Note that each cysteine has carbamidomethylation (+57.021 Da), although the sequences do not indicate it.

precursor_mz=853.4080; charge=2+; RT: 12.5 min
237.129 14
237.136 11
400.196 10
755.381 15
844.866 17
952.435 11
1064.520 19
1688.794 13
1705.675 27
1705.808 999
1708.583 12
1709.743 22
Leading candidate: HVYQNISTSLTDDGR (90%)
Modifications: none
Calculated mass: 1704.8067 Da
Matched intensity: 90%
Backbone bonds with an ion: 4 of 14
Species: Akkermansia muciniphila
Annotated peaks:
  237.136 b2
  400.196 b3
  755.381 b6
  1064.520 y10
  1705.808 parent

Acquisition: The sample derives from Akkermansia muciniphila ATCC BAA-835. Conditions of this sample: strain: ATCC BAA-835; treatment: monoculture; medium: BHI base medium; material: cell pellet; time: 24 h. Cleaved with trypsin. The data come from timsTOF Pro.